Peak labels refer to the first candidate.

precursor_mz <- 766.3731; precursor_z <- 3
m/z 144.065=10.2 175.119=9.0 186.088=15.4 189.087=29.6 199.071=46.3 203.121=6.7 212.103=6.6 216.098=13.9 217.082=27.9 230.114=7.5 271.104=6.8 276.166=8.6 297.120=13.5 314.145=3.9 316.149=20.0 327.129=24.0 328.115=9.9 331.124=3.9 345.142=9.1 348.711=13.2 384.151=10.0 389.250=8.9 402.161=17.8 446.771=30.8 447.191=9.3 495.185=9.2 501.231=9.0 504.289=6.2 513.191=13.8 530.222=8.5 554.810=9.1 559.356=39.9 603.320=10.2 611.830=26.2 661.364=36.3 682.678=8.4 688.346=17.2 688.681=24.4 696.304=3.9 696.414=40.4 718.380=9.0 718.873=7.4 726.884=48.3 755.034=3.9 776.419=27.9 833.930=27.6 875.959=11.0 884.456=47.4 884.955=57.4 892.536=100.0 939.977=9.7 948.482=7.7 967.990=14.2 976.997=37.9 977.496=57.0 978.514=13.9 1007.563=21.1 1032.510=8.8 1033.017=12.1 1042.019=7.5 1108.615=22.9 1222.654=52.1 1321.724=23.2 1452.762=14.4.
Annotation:
* 175.119 = y1
* 186.088 = internal QG
* 189.087 = a2
* 199.071 = b2-18
* 212.103 = internal TQ-18
* 216.098 = internal NT
* 217.082 = b2
* 230.114 = internal TQ
* 276.166 = y2
* 314.145 = internal QGQ
* 316.149 = internal TDV
* 327.129 = b3-18
* 328.115 = b3-17
* 331.124 = internal NTD
* 345.142 = b3
* 348.711 = y6^2
* 384.151 = b4-18
* 389.250 = y3
* 402.161 = b4
* 446.771 = y8^2
* 447.191 = internal TDVM
* 504.289 = y9^2
* 513.191 = b5-17
* 530.222 = b5
* 554.810 = y10^2
* 559.356 = y5
* 603.320 = y11-17^2
* 611.830 = y11^2
* 661.364 = y12^2
* 696.414 = y6
* 726.884 = y13^2
* 776.419 = y14^2
* 833.930 = y15^2
* 884.456 = y16^2
* 884.955 = y16^2 13C
* 892.536 = y8
* 939.977 = y17-17^2
* 948.482 = y17^2
* 967.990 = y18-18^2
* 976.997 = y18^2
* 977.496 = y18^2 13C
* 1007.563 = y9
* 1032.510 = y19-17^2
* 1033.017 = y19-17^2 13C
* 1108.615 = y10
* 1222.654 = y11
* 1321.724 = y12
* 1452.762 = y13
Candidate peptides:
1. DTQGQTDVMVNTDPVHGLLTR - 99%
Molecular formula: C95H157N29O35S | Calculated monoisotopic mass: 2296.1118 Da | Mass error: -6.2 ppm | Explained intensity: 87% | Backbone bonds with an ion: 17 of 20 | Species: Homo sapiens | Observed mass: 2296.097 Da | Stretches of unproven order: D1-T2, P14-V15, G17-L18

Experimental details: The sample is from Homo sapiens. The digest was prepared with trypsin. Tandem mass spectra were obtained by HCD.